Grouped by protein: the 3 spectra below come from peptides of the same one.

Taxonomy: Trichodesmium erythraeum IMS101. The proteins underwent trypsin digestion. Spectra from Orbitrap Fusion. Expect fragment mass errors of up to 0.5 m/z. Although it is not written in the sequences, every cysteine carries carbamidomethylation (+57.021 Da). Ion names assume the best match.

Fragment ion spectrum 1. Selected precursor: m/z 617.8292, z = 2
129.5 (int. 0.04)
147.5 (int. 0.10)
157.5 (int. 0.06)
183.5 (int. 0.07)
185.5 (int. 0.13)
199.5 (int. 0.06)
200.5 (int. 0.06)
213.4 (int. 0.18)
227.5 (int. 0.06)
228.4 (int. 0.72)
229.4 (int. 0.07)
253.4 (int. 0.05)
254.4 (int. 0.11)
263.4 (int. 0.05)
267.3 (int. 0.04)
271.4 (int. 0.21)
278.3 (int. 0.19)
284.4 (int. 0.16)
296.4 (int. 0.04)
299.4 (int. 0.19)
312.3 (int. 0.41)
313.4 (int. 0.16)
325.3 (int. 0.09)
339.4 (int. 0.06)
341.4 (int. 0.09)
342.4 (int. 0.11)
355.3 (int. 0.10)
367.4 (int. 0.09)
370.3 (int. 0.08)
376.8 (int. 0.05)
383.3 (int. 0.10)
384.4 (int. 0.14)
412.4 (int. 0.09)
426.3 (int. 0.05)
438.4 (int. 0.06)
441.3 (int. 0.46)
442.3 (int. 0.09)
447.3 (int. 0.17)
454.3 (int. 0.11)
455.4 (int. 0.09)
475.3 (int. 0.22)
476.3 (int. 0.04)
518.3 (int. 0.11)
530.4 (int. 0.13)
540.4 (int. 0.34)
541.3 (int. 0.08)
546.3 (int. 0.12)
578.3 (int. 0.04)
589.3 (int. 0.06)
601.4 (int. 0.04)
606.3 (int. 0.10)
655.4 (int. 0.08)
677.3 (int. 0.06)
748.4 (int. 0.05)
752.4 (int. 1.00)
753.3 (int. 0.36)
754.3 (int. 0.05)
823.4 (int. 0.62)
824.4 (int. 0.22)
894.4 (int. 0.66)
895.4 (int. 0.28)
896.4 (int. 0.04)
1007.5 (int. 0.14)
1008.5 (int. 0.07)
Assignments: 278.3 (y2) | 441.3 (y3) | 540.4 (y4) | 655.4 (y5) | 752.4 (y6) | 376.8 (y6 2+) | 823.4 (y7) | 894.4 (y8) | 1007.5 (y9) | 589.3 (y11 2+) | 228.4 (b3) | 341.4 (b4) | 412.4 (b5) | 677.3 (b8-H2O) | 384.4 (a5) | 442.3 (y3 isotope) | 541.3 (y4 isotope) | 753.3 (y6 isotope) | 824.4 (y7 isotope) | 895.4 (y8 isotope) | 1008.5 (y9 isotope)
Candidate peptides:
1. GGLLAAPDVYMK (99%)

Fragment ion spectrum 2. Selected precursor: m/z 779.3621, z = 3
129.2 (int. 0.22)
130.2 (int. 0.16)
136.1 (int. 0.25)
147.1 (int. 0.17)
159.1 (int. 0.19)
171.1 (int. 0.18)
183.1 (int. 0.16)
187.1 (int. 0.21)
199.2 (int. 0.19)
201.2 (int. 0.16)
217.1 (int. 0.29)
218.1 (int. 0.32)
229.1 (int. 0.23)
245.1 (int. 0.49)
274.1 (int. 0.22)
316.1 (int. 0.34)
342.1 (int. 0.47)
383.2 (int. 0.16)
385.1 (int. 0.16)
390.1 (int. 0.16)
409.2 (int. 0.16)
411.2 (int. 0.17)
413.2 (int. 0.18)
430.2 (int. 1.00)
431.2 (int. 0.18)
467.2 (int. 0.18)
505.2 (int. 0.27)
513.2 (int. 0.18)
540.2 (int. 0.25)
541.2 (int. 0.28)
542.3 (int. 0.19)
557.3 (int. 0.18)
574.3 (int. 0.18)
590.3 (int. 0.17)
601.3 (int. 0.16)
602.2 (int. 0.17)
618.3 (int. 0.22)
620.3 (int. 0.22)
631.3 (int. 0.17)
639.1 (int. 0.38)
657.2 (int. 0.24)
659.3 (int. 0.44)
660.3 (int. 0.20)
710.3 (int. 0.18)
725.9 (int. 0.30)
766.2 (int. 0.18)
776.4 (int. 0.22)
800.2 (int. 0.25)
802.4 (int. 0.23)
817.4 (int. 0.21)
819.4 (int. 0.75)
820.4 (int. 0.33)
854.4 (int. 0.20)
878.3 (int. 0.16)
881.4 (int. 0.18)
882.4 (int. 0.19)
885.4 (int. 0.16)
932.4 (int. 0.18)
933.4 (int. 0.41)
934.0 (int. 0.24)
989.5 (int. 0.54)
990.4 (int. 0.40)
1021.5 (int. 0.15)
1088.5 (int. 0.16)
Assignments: 147.1 (y1) | 218.1 (y2) | 430.2 (y4) | 659.3 (y6) | 819.4 (y7) | 932.4 (y8) | 989.5 (y9) | 1088.5 (y10) | 245.1 (b2) | 316.1 (b3) | 413.2 (b4) | 657.2 (b6) | 933.4 (b8) | 201.2 (y2-NH3) | 540.2 (y5-H2O) | 541.2 (y5-NH3) | 217.1 (a2) | 802.4 (b7-H2O or y7-NH3) | 136.1 (imm. Y) | 431.2 (y4 isotope) | 660.3 (y6 isotope)
Candidate peptides:
1. DEAPMLYIGEEVGICTQPDAK (99%)

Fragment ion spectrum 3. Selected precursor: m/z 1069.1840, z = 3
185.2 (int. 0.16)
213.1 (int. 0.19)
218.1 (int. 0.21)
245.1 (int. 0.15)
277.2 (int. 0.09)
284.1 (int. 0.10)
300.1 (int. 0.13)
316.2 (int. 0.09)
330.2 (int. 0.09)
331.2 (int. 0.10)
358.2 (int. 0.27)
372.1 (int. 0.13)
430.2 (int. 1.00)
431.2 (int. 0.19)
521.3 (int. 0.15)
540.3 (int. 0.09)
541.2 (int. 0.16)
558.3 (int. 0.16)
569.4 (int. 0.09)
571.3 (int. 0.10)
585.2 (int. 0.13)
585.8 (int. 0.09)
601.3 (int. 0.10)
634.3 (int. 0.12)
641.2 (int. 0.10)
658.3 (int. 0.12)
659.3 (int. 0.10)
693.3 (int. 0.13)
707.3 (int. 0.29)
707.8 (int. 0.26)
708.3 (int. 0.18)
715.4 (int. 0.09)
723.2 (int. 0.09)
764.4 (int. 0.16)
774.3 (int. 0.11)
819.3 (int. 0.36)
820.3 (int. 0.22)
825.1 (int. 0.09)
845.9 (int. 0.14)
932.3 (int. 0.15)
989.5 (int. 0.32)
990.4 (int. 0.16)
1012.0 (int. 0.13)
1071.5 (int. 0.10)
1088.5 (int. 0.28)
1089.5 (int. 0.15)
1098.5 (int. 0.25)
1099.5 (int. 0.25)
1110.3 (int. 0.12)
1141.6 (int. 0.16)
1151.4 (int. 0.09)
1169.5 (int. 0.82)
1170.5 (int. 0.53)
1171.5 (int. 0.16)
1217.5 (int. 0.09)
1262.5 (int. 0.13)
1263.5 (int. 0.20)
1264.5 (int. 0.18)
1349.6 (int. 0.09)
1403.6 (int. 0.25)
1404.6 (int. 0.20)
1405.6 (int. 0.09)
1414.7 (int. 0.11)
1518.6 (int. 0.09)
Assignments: 218.1 (y2) | 430.2 (y4) | 558.3 (y5) | 659.3 (y6) | 330.2 (y6 2+) | 819.3 (y7) | 932.3 (y8) | 989.5 (y9) | 1088.5 (y10) | 1217.5 (y11) | 1403.6 (y13) | 213.1 (b2) | 569.4 (b6) | 1098.5 (b10) | 1169.5 (b11) | 585.2 (b11 2+) | 634.3 (b12 2+) | 707.3 (b13 2+) | 845.9 (b15 2+) | 316.2 (y3-NH3) | 540.3 (y5-H2O) | 1071.5 (y10-NH3) | 1151.4 (b11-H2O) | 185.2 (a2) | 1141.6 (a11) | 541.2 (y5-NH3 or a6) | 431.2 (y4 isotope) | 820.3 (y7 isotope) | 990.4 (y9 isotope) | 1089.5 (y10 isotope) | 1170.5 (b11 isotope) | 1404.6 (y13 isotope)
Candidate peptides:
1. IVIGEGERDEAPM(ox)LYIGEEVGICTQPDAK (99%)

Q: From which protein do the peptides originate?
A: D-fructose 1,6-bisphosphatase class 2/sedoheptulose 1,7-bisphosphatase (Tery_0948, Q117I5).

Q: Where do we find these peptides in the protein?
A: IVIGEGERDEAPMLYIGEEVGICTQPDAK (53-81), DEAPMLYIGEEVGICTQPDAK (61-81), GGLLAAPDVYMK (122-133).

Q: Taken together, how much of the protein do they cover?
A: Residue count: 41 covered of 345 total (12%).